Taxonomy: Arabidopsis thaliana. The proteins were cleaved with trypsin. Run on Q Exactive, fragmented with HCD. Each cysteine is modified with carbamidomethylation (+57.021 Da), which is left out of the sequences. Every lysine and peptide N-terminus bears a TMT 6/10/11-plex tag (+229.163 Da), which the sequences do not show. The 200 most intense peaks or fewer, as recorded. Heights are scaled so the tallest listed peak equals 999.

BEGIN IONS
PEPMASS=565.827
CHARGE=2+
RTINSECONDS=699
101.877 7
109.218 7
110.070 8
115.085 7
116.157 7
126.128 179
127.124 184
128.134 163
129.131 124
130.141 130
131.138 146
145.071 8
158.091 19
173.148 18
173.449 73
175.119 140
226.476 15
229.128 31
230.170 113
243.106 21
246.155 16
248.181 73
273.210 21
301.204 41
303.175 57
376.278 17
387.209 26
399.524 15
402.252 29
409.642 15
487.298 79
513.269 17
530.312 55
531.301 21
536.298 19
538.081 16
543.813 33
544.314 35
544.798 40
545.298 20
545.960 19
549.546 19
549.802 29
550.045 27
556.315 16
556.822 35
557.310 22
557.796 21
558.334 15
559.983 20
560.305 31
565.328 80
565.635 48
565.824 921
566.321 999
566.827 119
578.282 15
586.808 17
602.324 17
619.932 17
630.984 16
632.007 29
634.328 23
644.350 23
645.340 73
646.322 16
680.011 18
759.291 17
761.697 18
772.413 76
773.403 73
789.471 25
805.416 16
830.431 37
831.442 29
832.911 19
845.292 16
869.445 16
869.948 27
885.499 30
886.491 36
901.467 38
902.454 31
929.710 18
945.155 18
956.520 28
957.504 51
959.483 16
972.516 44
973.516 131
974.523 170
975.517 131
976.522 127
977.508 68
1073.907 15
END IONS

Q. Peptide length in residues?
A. Its length is 8 residues.

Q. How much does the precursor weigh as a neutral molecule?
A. With 1.00728 as the proton mass, (m/z − 1.00728) × 2 = 1129.639 Da.

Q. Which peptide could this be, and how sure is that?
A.
1. ATQNQLAR (confidence 0.99)

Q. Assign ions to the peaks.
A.
126.13	reporter ion
127.12	reporter ion
128.13	reporter ion
129.13	reporter ion
130.14	reporter ion
131.14	reporter ion
158.09	y1-17
175.12	y1
229.13	y2-17
230.17	tag ion
246.16	y2
273.21	a1
301.20	b1
402.25	b2
487.30	y4
530.31	b3
556.82	precursor-18^2
557.31	precursor-17^2
565.82	precursor^2
566.32	precursor^2 M+1
566.83	precursor^2 M+2
644.35	b4
772.41	b5
885.50	b6
956.52	b7

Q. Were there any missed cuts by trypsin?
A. Zero.